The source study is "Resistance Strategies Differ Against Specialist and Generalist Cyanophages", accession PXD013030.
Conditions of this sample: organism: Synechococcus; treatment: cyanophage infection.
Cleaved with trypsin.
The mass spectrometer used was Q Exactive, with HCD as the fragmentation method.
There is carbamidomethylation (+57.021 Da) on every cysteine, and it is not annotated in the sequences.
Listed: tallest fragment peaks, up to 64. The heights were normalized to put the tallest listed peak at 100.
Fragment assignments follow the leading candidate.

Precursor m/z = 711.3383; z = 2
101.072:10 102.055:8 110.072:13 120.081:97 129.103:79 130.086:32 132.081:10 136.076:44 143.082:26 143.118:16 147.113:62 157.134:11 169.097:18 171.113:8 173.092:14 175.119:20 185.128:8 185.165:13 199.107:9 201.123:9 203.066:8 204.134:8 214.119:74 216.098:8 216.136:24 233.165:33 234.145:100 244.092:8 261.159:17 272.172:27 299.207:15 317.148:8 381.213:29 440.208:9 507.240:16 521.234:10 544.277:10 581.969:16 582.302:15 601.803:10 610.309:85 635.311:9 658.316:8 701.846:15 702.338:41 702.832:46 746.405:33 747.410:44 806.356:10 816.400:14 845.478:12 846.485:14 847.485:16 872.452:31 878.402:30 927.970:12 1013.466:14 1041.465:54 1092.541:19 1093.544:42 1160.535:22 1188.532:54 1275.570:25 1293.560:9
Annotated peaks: y1 +K 147.11; y2 +S 234.15; y3 +F 381.21; y4 +Y 544.28; y5 +N 658.32; y9^2 610.31; b2 +SD 203.07; b5 +LYR 635.31; b7 +EN 878.40; b8 +Y 1041.47; b8^2 521.23; b9 +F 1188.53; b10 +S 1275.57; y1-H2O 129.10; y1-NH3 130.09; y2-H2O 216.14; a8 1013.47; a9 1160.54; precursor-H2O^2 702.34; precursor-NH3^2 702.83; int(EN-CO) 216.10; int(EN) 244.09; immonium E 102.06; immonium F 120.08; immonium Y 136.08
Best candidate: SDLYRENYFSK
Probability: 99%
Modifications: none
Formula: C64H92N16O21
Monoisotopic mass: 1420.6623 Da
Matched intensity: 56%
Bonds covered: 7 of 10
Stretches of unproven order: S1-D2, L3-R5